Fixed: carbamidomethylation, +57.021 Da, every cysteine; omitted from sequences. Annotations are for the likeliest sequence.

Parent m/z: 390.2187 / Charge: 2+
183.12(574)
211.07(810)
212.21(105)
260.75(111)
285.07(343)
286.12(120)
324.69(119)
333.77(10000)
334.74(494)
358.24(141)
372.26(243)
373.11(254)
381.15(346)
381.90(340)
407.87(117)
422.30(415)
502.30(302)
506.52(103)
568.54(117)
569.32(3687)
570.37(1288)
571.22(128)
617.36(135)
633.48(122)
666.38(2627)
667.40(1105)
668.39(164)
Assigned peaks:
  333.77 y6^2
  569.32 y5
  666.38 y6
  570.37 y5 13C
  667.40 y6 13C
  211.07 b2
  183.12 a2
  422.30 y4
  381.15 prec-H2O^2
  285.07 y5^2
Proposed sequence: LPFSTSK
Reliability: 0.70
Lower-ranked matches: IPFSTSK (0.25)
These differ only by I and L, which have the same mass.
Measured neutral mass: 778.423 Da

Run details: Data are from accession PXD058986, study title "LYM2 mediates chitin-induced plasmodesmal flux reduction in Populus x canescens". The sample was prepared from Populus tremula x Populus alba. Experimental condition: strain: INRA 717-1B4; material: leaf; extract: chitin bead affinity pull-down, SDS-PAGE gel slice in-gel tryptic digest. Digest: trypsin. For these measurements the instrument was LTQ Orbitrap Velos. The fragment scans are low resolution (about ±0.5 m/z).